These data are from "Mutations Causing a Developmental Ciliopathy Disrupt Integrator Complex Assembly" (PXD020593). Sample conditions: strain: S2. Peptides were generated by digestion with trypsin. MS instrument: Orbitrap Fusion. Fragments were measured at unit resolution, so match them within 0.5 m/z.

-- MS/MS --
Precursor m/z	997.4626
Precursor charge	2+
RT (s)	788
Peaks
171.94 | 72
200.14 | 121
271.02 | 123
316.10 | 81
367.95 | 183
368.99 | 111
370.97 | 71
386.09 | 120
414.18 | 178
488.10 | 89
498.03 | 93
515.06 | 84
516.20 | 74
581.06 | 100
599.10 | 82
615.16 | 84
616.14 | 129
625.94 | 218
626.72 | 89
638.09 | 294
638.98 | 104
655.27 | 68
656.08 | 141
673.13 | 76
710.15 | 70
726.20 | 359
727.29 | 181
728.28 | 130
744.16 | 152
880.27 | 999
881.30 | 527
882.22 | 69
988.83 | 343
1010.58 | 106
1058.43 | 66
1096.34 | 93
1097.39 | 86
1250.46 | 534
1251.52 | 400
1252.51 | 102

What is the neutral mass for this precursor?
By the relation M = (m/z − 1.00728) × 2, M is 1992.911 Da.

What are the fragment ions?
y4 414.18, y7 +PNT 726.20, y9 +PG 880.27, y13 1250.46, y13^2 625.94, b2 +QA 200.14, b3 +A 271.02, b4 +D 386.09, b6 +ET 616.14, b7 +G 673.13, b8 +A 744.16, b4-18 367.95, b5-17 498.03, b6-17 599.10, b7-18 655.27, b7-17 656.08, a2 171.94, b5 or y5 515.06, y11 or b12-18 1096.34, y9 13C 881.30, y13 13C 1251.52

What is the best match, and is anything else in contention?
  QAADETGAPGSEPGPNTPAAR	99%